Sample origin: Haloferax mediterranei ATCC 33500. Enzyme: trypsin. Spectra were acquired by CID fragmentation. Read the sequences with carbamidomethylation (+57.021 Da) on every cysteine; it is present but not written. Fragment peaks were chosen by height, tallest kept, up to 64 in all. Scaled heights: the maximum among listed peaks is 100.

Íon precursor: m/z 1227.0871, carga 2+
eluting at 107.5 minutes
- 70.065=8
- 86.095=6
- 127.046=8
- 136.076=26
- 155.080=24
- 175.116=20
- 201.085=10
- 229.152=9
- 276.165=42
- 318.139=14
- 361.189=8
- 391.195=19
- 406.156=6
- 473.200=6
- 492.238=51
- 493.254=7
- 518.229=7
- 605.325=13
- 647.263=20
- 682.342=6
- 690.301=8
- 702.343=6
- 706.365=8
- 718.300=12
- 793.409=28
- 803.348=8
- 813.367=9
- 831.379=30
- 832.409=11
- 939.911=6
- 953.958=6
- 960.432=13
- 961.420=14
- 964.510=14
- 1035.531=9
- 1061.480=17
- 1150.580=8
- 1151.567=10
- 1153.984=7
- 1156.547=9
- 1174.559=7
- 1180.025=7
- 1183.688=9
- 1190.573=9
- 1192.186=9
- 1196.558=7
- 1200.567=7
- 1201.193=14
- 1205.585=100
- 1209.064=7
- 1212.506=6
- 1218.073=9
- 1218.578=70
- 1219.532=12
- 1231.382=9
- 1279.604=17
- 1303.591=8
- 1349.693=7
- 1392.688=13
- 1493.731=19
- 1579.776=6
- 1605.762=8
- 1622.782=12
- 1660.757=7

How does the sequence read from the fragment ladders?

The precursor at m/z 1227.0871, charge 2+, has a neutral mass of 2452.160 Da.

Reading the y ions from the C-terminus, with water plus a proton (19.018) as the start:
y1 175.116: +156.098 = R
y2 276.165: +101.049 = T
y3 391.195: +115.030 = D
y4 492.238: +101.043 = T
y5 605.325: +113.087 = L/I
y6 706.365: +101.040 = T
y7 793.409: +87.044 = S
y8 964.510: +171.101 = K(+43.01)
y9 1035.531: +71.021 = A
y11 1279.604: +244.073 = a gap that could be D + E, or M(+15.99) + P
y12 1392.688: +113.084 = L/I
y13 1493.731: +101.043 = T
y14 1622.782: +129.051 = E
Remaining mass between the last y ion and MH+: 830.38 = a gap that this step does not resolve

b ions, from the N-terminus, starting at a proton (1.007):
b2 155.080: +154.073 = a gap that could be G + P
b3 318.139: +163.059 = Y
b5 518.229: +200.090 = a gap that could be A + E
b6 647.263: +129.034 = E
b7 718.300: +71.037 = A
b8 831.379: +113.079 = L/I
b9 960.432: +129.053 = E
b10 1061.480: +101.048 = T
b11 1174.559: +113.079 = L/I
b12 1303.591: +129.032 = E
b 1660.757: +357.166 = a gap that this step does not resolve

From b 1303.591, y 1035.531 and the neutral mass: 115.05 = D

Putting the steps together: <154.073>Y<200.090>EALETLEDAK(carb)STLTDTR. This is not a full sequence. Read L as L or I.

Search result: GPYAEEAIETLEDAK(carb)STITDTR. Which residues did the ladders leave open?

- GP: calculated 154.074, observed 154.073
- AE: calculated 200.080, observed 200.090
Total: 2452.161 Da calculated, 2452.160 Da from the precursor.

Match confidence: probable, 90%
Peak labels:
175.116 y1
276.165 y2
391.195 y3
492.238 y4
605.325 y5
706.365 y6
793.409 y7
964.510 y8
1035.531 y9
1150.580 y10
1279.604 y11
1392.688 y12
1493.731 y13
1622.782 y14
155.080 b2
318.139 b3
518.229 b5
647.263 b6
718.300 b7
831.379 b8
960.432 b9
1061.480 b10
1174.559 b11
1303.591 b12
1660.757 b15
1605.762 y14-NH3
813.367 b8-H2O
1156.547 b11-H2O
690.301 a7
1218.073 p-H2O²⁺
1218.578 p-NH3²⁺
201.085 int(AE)
70.065 immonium P
86.095 immonium L/I
136.076 immonium Y